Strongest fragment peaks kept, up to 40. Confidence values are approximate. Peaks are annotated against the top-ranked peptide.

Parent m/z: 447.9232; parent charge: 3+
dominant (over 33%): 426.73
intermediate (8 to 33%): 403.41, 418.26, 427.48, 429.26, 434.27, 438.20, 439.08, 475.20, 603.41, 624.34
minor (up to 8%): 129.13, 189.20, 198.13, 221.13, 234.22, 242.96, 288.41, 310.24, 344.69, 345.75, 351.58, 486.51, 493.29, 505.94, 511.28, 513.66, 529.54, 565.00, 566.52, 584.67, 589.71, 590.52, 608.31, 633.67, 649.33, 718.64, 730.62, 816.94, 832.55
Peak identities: [(234.22, "y2 +SK"), (475.20, "y4 +QL"), (529.54, "y9²⁺"), (511.28, "b4"), (624.34, "b5 +I"), (434.27, "b7²⁺ +KD"), (129.13, "y1-H2O"), (493.29, "b4-H2O")]
Proposed sequence: HM(ox)ILIKDQLSK [99%]
Molecular formula: C59H104N16O17S
Precursor error: -0.6 ppm
Explained intensity: 16%
Bond coverage: 5 of 10
Source protein: Thyroid receptor-interacting protein 11 (TRIP11, Q15643)
Species: Homo sapiens
Residues whose order the peaks leave open: H1-M2, K6-D7, Q8-L9, S10-K11

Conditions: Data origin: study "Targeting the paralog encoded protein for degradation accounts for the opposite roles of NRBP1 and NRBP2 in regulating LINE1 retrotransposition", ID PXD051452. Sample source (organism): Homo sapiens. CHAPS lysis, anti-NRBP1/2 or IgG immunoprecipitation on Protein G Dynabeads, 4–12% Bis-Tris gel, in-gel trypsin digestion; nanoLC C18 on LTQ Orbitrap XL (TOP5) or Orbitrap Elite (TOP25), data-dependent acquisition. Conditions of this sample: strain: MCF-7; material: cells; extract: immunoprecipitate, in-gel trypsin digest. Cleavage enzyme: trypsin. The fragment scans are low resolution (about ±0.5 m/z).